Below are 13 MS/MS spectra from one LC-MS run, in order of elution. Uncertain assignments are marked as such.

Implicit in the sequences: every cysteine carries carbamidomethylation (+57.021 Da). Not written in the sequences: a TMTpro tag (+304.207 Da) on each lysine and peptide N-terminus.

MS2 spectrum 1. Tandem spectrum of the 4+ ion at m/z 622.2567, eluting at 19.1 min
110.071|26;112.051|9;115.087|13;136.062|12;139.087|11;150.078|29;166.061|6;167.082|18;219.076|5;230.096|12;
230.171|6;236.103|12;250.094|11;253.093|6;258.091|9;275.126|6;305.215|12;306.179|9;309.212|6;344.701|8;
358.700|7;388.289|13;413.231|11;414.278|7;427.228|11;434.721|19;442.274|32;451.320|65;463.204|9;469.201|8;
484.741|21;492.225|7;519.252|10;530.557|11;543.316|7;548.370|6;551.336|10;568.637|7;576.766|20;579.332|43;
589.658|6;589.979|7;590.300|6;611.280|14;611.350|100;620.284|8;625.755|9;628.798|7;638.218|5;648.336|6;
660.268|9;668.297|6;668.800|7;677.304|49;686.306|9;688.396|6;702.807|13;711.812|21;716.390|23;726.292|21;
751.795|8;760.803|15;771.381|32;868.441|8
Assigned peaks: H immonium at 110.071; int. PC-CO at 230.096; int. HD at 253.093; int. PC at 258.091; int. HH at 275.126; tag ion at 305.215; y2++ at 306.179; b3++ at 358.700; a1 at 414.278; b4++ at 427.228; y4++ at 434.721; b1 at 442.274; y1 at 451.320; b5++ at 484.741; b6-H3PO4++ at 519.252; a2 at 551.336; b7-H3PO4++ at 576.766; b2 at 579.332; y2 at 611.350; b8-H3PO4++ at 620.284; b7++ at 625.755; b8-H2O++ at 660.268; b9-H3PO4++ at 677.304; a3 at 688.396; b3 at 716.390; b9++ at 726.292; b10-H3PO4++ at 760.803; y3 at 771.381; y4 at 868.441
Rank 1: HHHHDS(+79.97)DSNS(+79.97)PCCK
Reliability: 98%

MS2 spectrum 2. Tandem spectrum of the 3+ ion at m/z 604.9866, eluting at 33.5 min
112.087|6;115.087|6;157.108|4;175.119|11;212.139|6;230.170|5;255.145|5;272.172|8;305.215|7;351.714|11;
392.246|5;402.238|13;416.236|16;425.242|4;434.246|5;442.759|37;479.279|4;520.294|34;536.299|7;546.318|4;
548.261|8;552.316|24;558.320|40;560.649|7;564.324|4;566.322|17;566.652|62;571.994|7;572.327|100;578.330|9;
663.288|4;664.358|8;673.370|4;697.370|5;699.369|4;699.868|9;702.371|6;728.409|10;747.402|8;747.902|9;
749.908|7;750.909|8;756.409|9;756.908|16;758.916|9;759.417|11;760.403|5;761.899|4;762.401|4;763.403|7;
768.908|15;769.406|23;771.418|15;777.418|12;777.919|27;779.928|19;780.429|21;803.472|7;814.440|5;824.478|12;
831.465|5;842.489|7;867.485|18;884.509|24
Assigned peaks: R-NH3 immonium at 112.087; y1-H2O at 157.108; y1 at 175.119; y2-NH3 at 255.145; y2 at 272.172; tag ion at 305.215; b4-H3PO4++ at 351.714; b1 at 392.246; b5-H3PO4++ at 416.236; y7-NH3++ at 434.246; y7++ at 442.759; b3-H3PO4 at 546.318; parent-H3PO4+++ at 572.327; b5-H3PO4 at 831.465; y7-NH3 at 867.485; y7 at 884.509
Rank 1: SAT(+79.97)REPPYRVPR
Reliability: 85%
Not ruled out: S(+79.97)ATREPPYRVPR [15%]
The peaks do not settle the modification site.

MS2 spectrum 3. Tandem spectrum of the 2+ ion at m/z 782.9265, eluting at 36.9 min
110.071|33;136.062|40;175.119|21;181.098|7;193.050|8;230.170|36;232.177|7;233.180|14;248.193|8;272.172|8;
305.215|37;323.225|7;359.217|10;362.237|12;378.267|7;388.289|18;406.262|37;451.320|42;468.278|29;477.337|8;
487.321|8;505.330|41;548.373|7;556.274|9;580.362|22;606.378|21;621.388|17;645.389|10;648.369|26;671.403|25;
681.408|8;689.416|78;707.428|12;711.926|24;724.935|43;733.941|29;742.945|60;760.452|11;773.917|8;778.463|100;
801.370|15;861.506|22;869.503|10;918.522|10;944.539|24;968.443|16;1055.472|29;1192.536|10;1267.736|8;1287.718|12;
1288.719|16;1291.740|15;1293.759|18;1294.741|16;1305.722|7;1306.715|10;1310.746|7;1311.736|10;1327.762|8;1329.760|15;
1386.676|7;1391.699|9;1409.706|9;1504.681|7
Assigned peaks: tag ion at 305.215; a1 at 378.267; b1 at 406.262; y1 at 451.320; a2 at 477.337; b2-H2O at 487.321; b2 at 505.330; y2 at 580.362; b3 at 606.378; y3 at 681.408; b4-H3PO4 at 689.416; parent-H3PO4++ at 733.941; y4-H2O at 760.452; parent-H2O++ at 773.917; y4 at 778.463; y5-H3PO4 at 861.506
Rank 1: TVTT(+79.97)PTEK
Reliability: 99%

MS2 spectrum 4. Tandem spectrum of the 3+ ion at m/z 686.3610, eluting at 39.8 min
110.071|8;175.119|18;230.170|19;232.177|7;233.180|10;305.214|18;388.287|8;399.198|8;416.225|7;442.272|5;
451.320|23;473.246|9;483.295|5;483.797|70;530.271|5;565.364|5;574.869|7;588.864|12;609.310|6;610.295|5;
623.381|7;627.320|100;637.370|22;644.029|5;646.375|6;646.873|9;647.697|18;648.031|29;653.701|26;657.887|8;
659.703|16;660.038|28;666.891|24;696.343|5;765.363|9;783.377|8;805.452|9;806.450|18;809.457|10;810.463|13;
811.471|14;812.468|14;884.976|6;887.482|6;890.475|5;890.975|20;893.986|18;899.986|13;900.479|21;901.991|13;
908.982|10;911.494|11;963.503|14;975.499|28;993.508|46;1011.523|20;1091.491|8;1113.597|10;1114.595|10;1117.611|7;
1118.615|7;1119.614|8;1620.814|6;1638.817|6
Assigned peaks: y1 at 175.119; tag ion at 305.214; y4-NH3 at 399.198; y4 at 416.225; y5 at 473.246; b4++ at 483.797; y6 at 530.271; b6++ at 588.864; y7-H2O at 609.310; y7-NH3 at 610.295; b7-H2O++ at 623.381; y7 at 627.320; parent-H3PO4+++ at 653.701; b8-H3PO4++ at 666.891; y8-H3PO4 at 696.343; y9-H3PO4 at 783.377; y11-H3PO4 at 993.508; y11 at 1091.491; y13-H2O at 1620.814; y13 at 1638.817
Rank 1: GGKDPLSS(+79.97)PGGPGSR
Reliability: 85%
Not ruled out: GGKDPLS(+79.97)SPGGPGSR [15%]
The peaks do not settle the modification site.

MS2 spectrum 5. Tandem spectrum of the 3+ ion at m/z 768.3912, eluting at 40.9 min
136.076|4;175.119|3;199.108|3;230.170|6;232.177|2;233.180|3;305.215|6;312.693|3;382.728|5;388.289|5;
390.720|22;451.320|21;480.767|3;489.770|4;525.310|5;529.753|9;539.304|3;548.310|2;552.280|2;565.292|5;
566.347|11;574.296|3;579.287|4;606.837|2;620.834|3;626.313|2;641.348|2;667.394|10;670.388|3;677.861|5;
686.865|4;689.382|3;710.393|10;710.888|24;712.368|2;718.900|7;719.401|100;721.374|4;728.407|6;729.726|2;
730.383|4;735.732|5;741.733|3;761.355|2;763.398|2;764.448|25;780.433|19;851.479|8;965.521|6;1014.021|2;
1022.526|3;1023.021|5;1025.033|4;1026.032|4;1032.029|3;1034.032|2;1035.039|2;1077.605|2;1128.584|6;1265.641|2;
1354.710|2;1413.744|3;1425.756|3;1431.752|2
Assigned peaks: Y immonium at 136.076; int. PT at 199.108; tag ion at 305.215; b2++ at 312.693; y4++ at 382.728; b4-H3PO4++ at 390.720; y1 at 451.320; b6-H3PO4++ at 489.770; b6-H2O++ at 529.753; b7-H3PO4++ at 539.304; y2 at 566.347; b7-H2O++ at 579.287; b8-H3PO4++ at 620.834; y3 at 667.394; b9-H3PO4++ at 677.861; b10-H3PO4++ at 721.374; parent-H3PO4+++ at 735.732; b10-H2O++ at 761.355; y4 at 764.448; b4-H3PO4 at 780.433; y5 at 851.479; y6 at 965.521; b7-H3PO4 at 1077.605; y7 at 1128.584; b9-H3PO4 at 1354.710; y10 at 1425.756
Rank 1: YRSS(+79.97)PTVYNSPTDK
Reliability: 90%
Not ruled out: YRS(+79.97)SPTVYNSPTDK [10%]
The peaks do not settle the modification site.

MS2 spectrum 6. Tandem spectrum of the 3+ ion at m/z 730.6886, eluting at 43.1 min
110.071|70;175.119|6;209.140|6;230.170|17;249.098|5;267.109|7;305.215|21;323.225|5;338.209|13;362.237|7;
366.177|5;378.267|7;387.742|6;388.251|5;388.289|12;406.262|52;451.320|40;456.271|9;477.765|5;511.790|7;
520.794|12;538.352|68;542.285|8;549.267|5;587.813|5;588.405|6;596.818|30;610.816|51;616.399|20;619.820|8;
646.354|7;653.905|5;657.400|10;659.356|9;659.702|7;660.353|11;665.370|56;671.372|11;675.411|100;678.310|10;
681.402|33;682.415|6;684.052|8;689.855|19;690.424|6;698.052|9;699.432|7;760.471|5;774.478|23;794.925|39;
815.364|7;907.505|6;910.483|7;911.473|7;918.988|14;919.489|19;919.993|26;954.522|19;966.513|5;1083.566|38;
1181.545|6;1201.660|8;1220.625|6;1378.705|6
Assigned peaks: H immonium at 110.071; int. EH-H2O at 249.098; int. EH at 267.109; tag ion at 305.215; y3++ at 338.209; int. EHV at 366.177; a1 at 378.267; y4++ at 387.742; b1 at 406.262; y1 at 451.320; y5++ at 456.271; y6-H2O++ at 511.790; y6++ at 520.794; y2 at 538.352; a3 at 588.405; b3 at 616.399; y3-H2O at 657.400; y3 at 675.411; b4-H3PO4 at 699.432; y4 at 774.478; b8-H3PO4 at 1181.545
Rank 1: TPLT(+79.97)S(+79.97)ADEHVHSK
Reliability: 99%

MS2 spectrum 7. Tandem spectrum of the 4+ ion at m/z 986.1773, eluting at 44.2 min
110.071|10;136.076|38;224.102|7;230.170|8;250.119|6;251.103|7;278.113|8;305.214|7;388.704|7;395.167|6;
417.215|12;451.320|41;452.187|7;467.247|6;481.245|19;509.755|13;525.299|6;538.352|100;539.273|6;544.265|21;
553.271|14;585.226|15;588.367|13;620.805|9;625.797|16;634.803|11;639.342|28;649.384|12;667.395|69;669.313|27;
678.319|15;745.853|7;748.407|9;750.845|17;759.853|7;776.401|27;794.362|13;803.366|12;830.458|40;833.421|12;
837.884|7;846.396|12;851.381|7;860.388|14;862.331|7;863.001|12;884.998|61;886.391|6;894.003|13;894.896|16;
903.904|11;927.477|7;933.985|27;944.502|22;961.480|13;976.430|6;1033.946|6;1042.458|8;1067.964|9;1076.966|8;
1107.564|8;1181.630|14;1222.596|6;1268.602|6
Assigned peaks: H immonium at 110.071; Y immonium at 136.076; int. YN-CO at 250.119; int. SY at 251.103; int. YN at 278.113; tag ion at 305.214; b4++ at 388.704; b5++ at 417.215; y1 at 451.320; b6++ at 481.245; b7++ at 509.755; b2 at 525.299; y2 at 538.352; b8-H2O++ at 544.265; b8++ at 553.271; b9-H2O++ at 625.797; b9++ at 634.803; b3 at 639.342; y3-H2O at 649.384; y3 at 667.395; b10-H2O++ at 669.313; b10++ at 678.319; a4 at 748.407; b11-H2O++ at 750.845; b11++ at 759.853; b4 at 776.401; b12-H2O++ at 794.362; b12++ at 803.366; y4 at 830.458; b5 at 833.421; y14-NH3++ at 837.884; y14++ at 846.396; b13-H2O++ at 851.381; b13++ at 860.388; b14-H2O++ at 894.896; b14++ at 903.904; y5-NH3 at 927.477; y5 at 944.502; b6 at 961.480; b15-H2O++ at 976.430; b16-NH3++ at 1033.946; b16++ at 1042.458; b17-H3PO4++ at 1076.966; y6 at 1107.564; y7 at 1222.596; b9 at 1268.602
Rank 1: GYNHGQGSYSYSNSYNS(+79.97)PGGGGGSDYNYESK
Reliability: 60%
Not ruled out: GYNHGQGSYS(+79.97)YSNSYNSPGGGGGSDYNYESK [15%]; GYNHGQGSYSYSNS(+79.97)YNSPGGGGGSDYNYESK [10%]; GYNHGQGSYSYS(+79.97)NSYNSPGGGGGSDYNYESK [10%]
The peaks do not settle the modification site.

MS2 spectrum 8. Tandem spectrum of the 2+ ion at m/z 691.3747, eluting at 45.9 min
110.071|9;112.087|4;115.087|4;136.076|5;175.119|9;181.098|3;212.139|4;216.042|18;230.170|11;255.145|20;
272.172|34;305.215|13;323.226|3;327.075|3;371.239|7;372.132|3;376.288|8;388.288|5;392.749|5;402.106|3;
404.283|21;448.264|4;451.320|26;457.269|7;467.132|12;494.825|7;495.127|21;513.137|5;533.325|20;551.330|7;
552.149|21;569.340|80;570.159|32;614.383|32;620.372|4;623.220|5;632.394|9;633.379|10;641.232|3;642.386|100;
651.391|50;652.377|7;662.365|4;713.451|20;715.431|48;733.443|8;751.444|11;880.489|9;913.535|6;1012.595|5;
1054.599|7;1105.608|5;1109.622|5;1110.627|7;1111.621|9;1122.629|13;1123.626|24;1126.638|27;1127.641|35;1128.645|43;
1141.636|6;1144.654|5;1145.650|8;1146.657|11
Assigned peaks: R-NH3 immonium at 112.087; y1 at 175.119; y2-NH3 at 255.145; y2 at 272.172; tag ion at 305.215; y3 at 371.239; a1 at 376.288; b1 at 404.283; b2 at 533.325; y5-H2O at 551.330; y5 at 569.340; b3-H2O at 614.383; b3 at 632.394; parent-H3PO4++ at 642.386; y6-H3PO4 at 652.377; b4-H3PO4 at 715.431; y7-H3PO4 at 751.444; y8-H3PO4 at 880.489; b6-H3PO4 at 913.535; b7-H3PO4 at 1012.595
Rank 1: VEVT(+79.97)PTVPR
Reliability: 98%

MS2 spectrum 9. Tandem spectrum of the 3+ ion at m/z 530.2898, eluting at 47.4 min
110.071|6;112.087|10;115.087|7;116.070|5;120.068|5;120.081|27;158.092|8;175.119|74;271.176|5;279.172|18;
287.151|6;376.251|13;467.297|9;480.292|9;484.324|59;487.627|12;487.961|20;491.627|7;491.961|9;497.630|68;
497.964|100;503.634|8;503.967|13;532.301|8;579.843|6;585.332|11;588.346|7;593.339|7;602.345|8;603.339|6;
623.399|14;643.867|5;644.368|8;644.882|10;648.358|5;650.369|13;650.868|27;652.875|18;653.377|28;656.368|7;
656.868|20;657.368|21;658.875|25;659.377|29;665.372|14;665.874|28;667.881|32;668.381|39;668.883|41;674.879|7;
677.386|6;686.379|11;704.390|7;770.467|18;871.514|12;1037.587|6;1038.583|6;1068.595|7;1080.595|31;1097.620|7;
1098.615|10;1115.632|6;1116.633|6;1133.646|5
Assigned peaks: R-NH3 immonium at 112.087; F immonium at 120.081; y1-NH3 at 158.092; y1 at 175.119; y2-NH3 at 271.176; b1 at 376.251; y4-NH3 at 467.297; y8++ at 480.292; y4 at 484.324; parent-H3PO4+++ at 497.630; parent-H3PO4+++ 13C at 497.964; b3-H3PO4 at 532.301; b9-H3PO4++ at 602.345; b4-H3PO4 at 603.339; y5-NH3 at 623.399; b10-H3PO4++ at 658.875; b10-H3PO4++ 13C at 659.377; b5-H3PO4 at 704.390; y6-NH3 at 770.467; y7-NH3 at 871.514; y10-H3PO4 at 1115.632; y10-H3PO4 13C at 1116.633
Rank 1: ASS(+79.97)ATFRPVIR
Reliability: 50%
Not ruled out: AS(+79.97)SATFRPVIR [45%]
The peaks do not settle the modification site.

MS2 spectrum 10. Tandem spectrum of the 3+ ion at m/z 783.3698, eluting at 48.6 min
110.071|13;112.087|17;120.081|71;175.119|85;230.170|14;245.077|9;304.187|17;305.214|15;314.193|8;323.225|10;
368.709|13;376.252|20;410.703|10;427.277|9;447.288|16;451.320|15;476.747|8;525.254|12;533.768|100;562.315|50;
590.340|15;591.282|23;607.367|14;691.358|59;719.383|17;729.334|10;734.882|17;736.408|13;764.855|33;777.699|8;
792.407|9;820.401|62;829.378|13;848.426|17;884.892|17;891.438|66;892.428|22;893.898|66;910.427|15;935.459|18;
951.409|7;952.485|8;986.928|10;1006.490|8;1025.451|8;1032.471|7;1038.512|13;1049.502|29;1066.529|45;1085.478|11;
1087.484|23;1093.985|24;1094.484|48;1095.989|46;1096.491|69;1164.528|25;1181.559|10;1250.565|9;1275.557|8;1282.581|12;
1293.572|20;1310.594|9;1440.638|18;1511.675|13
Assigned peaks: R-NH3 immonium at 112.087; F immonium at 120.081; y1 at 175.119; int. DE at 245.077; y4++ at 304.187; tag ion at 305.214; y2-NH3 at 314.193; y5++ at 368.709; b1 at 376.252; y3-NH3 at 427.277; b2 at 447.288; y7++ at 476.747; y8-NH3++ at 525.254; y8++ at 533.768; b3 at 562.315; y4-NH3 at 590.340; y9++ at 591.282; y4 at 607.367; b4 at 691.358; y5-NH3 at 719.383; y11++ at 729.334; y5 at 736.408; y12++ at 764.855; parent-NH3+++ at 777.699; a5 at 792.407; b5 at 820.401; y13++ at 829.378; y6-NH3 at 848.426; y14-H2O++ at 884.892; b6 at 891.438; y14++ at 893.898; y7-NH3 at 935.459; y15++ at 951.409; y7 at 952.485; y16++ at 986.928; b7 at 1038.512; y8-NH3 at 1049.502; y8 at 1066.529; y9-NH3 at 1164.528; y9 at 1181.559; b9 at 1282.581; y10-NH3 at 1293.572; y10 at 1310.594; y11-NH3 at 1440.638; y12-NH3 at 1511.675
Rank 1: AADEEAFEDNSEEYIRR
Reliability: 99%

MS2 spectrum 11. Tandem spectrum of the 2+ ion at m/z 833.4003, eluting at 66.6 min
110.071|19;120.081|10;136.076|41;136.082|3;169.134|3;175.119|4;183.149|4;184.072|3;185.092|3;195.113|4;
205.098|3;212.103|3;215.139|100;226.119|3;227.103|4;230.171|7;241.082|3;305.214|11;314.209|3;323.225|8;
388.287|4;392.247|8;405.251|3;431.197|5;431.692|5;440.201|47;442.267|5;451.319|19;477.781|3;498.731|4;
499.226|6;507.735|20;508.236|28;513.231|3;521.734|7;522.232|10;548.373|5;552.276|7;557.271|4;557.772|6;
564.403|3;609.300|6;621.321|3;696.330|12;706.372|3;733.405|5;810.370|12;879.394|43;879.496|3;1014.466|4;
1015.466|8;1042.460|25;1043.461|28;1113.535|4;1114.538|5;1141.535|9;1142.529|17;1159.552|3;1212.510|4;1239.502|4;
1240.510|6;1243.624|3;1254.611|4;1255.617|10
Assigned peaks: Y immonium at 136.076; y2 at 215.139; tag ion at 305.214; y3 at 314.209; b1 at 392.247; b2 at 552.276; b3 at 609.300; b4 at 696.330; b5 at 810.370; b6-H3PO4 at 879.394; b7-H3PO4 at 1042.460; b7-H3PO4 13C at 1043.461; b8-H3PO4 at 1141.535; b8 at 1239.502; b8 13C at 1240.510; b9-H3PO4 at 1254.611
Rank 1: SCGSNS(+79.97)YVLVPV
Reliability: 99%

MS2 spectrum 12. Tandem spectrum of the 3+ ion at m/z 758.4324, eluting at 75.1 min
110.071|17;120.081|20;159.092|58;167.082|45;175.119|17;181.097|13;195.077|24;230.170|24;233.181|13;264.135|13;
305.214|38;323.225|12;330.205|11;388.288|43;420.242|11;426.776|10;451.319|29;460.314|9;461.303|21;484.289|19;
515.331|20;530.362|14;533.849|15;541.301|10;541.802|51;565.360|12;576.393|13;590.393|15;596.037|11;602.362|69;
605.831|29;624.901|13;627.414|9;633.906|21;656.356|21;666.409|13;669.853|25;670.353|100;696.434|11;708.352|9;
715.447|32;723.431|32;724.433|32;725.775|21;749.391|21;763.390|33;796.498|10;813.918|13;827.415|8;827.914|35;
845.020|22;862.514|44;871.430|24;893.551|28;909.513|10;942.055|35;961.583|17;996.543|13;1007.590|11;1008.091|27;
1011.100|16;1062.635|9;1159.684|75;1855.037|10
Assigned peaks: F immonium at 120.081; W immonium at 159.092; tag ion at 305.214; y1 at 451.319; b3-H3PO4++ at 460.314; b4-H3PO4++ at 533.849; y2 at 565.360; b5-H3PO4++ at 590.393; b6-H3PO4++ at 633.906; y3 at 666.409; y4 at 723.431; parent-H3PO4+++ at 725.775; y5 at 909.513; y6 at 996.543
Rank 1: KLS(+79.97)FLSWGTNK
Reliability: 99%

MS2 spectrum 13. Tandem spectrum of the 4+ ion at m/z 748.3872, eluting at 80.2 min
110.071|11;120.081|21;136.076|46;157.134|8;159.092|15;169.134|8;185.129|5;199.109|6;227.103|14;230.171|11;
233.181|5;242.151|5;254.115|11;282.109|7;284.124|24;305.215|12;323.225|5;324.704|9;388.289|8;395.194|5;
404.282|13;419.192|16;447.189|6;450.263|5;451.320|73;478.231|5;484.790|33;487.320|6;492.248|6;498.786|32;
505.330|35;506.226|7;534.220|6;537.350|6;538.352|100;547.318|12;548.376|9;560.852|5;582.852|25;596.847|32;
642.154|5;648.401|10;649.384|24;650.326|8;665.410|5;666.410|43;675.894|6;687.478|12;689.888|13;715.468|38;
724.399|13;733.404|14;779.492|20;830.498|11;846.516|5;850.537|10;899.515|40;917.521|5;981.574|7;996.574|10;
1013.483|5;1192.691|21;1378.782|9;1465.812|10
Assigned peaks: Y immonium at 136.076; int. AL-CO at 157.134; W immonium at 159.092; int. AL at 185.129; int. TP at 199.109; int. PE at 227.103; int. LQ at 242.151; int. PEG at 284.124; tag ion at 305.215; y3-H2O++ at 324.704; b1 at 404.282; int. PEGY at 447.189; y1 at 451.320; b2-H2O at 487.320; b2 at 505.330; y2 at 538.352; y3-H2O at 648.401; y3-NH3 at 649.384; y3 at 666.410; a4 at 687.478; b4 at 715.468; y4 at 779.492; b5 at 830.498; y5 at 850.537; b6-H3PO4 at 899.515; y6 at 981.574; b7-H3PO4 at 996.574; b9-H3PO4 at 1192.691; b11-H3PO4 at 1465.812
Rank 1: VTPIDS(+79.97)PPVWSPEGYMALQSK
Reliability: 99%

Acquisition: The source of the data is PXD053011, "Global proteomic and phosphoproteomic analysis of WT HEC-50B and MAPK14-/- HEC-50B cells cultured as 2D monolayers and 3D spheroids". The sample derives from Homo sapiens. The sample was digested using trypsin. These are HCD spectra acquired on Orbitrap Exploris 480.